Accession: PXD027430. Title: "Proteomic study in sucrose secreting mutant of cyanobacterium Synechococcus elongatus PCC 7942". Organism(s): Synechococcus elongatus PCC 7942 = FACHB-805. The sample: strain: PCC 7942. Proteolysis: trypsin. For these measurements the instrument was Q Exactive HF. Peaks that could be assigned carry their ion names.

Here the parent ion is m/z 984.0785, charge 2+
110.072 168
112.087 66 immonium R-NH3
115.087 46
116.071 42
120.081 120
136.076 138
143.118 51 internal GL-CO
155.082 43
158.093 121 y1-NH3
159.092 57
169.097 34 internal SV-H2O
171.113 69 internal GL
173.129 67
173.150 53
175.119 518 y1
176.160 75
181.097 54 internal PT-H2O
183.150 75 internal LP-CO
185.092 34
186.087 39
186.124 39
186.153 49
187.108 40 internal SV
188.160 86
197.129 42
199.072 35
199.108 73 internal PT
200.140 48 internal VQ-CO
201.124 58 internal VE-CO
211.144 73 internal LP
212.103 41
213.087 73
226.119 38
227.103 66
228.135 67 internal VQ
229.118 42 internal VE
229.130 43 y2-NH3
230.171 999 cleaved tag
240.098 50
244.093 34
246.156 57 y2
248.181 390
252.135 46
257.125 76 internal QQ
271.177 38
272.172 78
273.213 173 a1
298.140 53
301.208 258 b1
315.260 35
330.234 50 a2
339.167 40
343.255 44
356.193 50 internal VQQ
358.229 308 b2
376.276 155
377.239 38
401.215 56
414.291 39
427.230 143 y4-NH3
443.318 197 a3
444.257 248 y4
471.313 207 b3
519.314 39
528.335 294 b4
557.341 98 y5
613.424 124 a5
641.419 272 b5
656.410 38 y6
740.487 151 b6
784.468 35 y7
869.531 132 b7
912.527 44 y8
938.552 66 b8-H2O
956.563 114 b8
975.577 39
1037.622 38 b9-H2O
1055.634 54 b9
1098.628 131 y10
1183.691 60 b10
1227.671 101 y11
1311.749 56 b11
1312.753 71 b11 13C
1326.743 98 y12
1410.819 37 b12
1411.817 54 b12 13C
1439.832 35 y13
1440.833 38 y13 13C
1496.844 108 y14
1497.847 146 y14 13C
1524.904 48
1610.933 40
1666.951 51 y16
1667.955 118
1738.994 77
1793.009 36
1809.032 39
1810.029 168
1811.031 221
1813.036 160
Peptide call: [TMT6plex]-AGLGLVESVQQVLPTAR
Assignment confidence: secure
Alternatives: none in contention
Molecular formula: C84[13C]4H152N23[15N]O26
Mass error: +0.5 ppm
Intensity explained: 66%
Bonds covered: 15 of 16
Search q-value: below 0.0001
Source protein: Uracil phosphoribosyltransferase (upp, Q31MH4)
Location: 85-101
Measured neutral mass: 1966.142 Da